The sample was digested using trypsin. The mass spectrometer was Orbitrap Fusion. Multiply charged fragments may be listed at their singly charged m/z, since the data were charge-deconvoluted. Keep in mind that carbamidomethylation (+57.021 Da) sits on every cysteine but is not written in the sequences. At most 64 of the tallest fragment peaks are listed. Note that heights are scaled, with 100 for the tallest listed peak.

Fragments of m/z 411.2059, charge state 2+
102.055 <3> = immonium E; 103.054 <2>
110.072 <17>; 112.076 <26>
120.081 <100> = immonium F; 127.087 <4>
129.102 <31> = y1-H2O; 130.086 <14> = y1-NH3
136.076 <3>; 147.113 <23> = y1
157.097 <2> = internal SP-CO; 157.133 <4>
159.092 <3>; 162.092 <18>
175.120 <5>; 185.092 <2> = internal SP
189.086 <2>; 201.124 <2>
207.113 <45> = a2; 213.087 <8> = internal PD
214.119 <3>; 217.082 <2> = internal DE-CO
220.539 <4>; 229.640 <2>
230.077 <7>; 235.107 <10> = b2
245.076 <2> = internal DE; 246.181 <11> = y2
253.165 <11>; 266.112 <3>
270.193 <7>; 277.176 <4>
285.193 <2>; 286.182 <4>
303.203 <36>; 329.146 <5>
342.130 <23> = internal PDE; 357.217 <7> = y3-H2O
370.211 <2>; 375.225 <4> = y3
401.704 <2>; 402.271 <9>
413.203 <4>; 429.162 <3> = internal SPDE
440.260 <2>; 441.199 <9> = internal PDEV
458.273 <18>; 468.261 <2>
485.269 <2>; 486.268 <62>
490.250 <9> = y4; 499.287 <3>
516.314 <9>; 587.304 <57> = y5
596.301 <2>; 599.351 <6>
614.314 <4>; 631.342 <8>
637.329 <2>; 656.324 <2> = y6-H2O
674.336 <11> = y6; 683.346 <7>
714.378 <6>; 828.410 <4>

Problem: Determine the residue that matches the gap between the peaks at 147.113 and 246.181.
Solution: gap=99.068; residue=valine (V); residue mass=99.068

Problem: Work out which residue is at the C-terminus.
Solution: K, that is, lysine.

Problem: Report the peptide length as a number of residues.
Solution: Residue count: 7.

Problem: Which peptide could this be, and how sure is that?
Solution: FSPDEVK
Assignment confidence: very strong, 99%
Could also be: n/a

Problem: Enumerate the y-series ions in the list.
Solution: y1, y2, y3, y4, y5 and y6.

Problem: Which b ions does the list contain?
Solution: b2.